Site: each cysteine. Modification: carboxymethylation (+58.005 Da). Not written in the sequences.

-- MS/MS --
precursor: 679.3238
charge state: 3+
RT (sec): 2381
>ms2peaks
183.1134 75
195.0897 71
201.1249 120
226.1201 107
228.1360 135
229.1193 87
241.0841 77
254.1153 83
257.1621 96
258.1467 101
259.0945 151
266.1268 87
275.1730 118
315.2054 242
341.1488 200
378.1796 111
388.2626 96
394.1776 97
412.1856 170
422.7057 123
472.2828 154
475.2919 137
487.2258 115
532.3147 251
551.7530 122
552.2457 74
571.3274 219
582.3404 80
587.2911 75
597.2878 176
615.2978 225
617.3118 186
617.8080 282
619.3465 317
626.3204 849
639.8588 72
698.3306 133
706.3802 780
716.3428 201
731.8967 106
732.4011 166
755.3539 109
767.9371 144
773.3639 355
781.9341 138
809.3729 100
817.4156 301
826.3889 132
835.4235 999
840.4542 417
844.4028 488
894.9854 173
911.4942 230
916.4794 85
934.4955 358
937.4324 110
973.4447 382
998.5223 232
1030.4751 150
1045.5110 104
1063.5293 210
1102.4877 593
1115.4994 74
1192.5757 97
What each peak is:
m/z 275.1730: y2 +QK
m/z 388.2626: y3 +L
m/z 475.2919: y4 +S
m/z 532.3147: y5 +G
m/z 619.3465: y6 +S
m/z 706.3802: y7 +S
m/z 835.4235: y8 +E
m/z 934.4955: y9 +V
m/z 1063.5293: y10 +E
m/z 1192.5757: y11 +E
m/z 195.0897: b2 +GH
m/z 266.1268: b3 +A
m/z 615.2978: b6 +YSV
m/z 716.3428: b7 +T
m/z 773.3639: b8 +G
m/z 844.4028: b9 +A
m/z 422.7057: b9(2+)
m/z 973.4447: b10 +E
m/z 487.2258: b10(2+)
m/z 1102.4877: b11 +E
m/z 551.7530: b11(2+)
m/z 257.1621: y2-H2O
m/z 258.1467: y2-NH3
m/z 817.4156: y8-H2O
m/z 916.4794: y9-H2O
m/z 597.2878: b6-H2O
m/z 698.3306: b7-H2O
m/z 755.3539: b8-H2O
m/z 378.1796: b8-H2O(2+)
m/z 826.3889: b9-H2O
m/z 183.1134: VT-H2O internal
m/z 201.1249: VT internal
m/z 229.1193: EV internal
m/z 241.0841: EE-H2O internal
m/z 259.0945: EE internal
Shortlist:
- GHAYSVTGAEEVESSGSLQK [confident, 99%]
Chemical formula: C85H134N24O34 | Calculated mass: 2034.9494 Da | Intensity explained: 60% | Bonds covered: 15 of 19 | Neutral mass: 2034.950 Da

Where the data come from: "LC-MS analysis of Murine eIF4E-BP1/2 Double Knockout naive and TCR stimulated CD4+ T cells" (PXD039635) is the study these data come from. Organism: Mus musculus. Experimental condition: material: CD4+ T cells. The peptides come from proteins digested with trypsin. Instrument of acquisition: Orbitrap Fusion.